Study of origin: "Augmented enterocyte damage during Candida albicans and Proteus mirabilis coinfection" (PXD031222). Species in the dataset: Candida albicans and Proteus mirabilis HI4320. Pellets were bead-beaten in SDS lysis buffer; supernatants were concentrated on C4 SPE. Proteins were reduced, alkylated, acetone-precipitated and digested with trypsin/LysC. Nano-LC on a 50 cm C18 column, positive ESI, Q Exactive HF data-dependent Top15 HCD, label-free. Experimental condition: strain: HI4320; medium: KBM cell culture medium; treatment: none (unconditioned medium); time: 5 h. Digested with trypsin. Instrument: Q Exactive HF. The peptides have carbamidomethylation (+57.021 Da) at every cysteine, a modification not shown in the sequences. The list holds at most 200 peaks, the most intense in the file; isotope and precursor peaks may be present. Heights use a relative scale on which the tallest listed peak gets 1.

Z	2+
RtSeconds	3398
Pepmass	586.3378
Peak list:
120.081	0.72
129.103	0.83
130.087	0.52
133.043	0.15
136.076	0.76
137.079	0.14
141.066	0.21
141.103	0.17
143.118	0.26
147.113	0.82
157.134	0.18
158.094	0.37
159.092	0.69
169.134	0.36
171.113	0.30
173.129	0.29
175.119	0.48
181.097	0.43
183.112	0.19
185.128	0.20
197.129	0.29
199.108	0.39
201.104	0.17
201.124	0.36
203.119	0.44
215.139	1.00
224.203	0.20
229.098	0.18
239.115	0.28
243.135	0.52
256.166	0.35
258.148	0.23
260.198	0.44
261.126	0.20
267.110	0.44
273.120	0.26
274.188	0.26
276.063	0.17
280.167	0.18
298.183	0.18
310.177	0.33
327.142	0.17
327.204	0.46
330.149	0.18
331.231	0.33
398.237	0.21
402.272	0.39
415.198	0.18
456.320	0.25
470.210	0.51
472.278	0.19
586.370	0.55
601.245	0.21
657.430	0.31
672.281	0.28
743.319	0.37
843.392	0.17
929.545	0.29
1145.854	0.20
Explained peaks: {"147.113": "y1 +K", "260.198": "y2 +I", "331.231": "y3 +A", "402.272": "y4 +A", "657.430": "y7 +AAL", "929.545": "y10 +SNA", "243.135": "b2 +LE", "129.103": "y1-H2O", "130.087": "y1-NH3", "215.139": "a2", "256.166": "internal AAL", "273.120": "internal SNA", "327.204": "internal AAAL"}
ID: LESNAAALAAIK
Confidence in the match: confident, 99%
PTMs: none; Formula: C51H90N14O17; Monoisotopic mass: 1170.6608 Da; Intensity explained: 32%; Bonds covered: 6 of 11; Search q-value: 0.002; Protein: Enolase (eno, B4EUF7); Taxon: Proteus mirabilis; Measured neutral mass: 1170.661 Da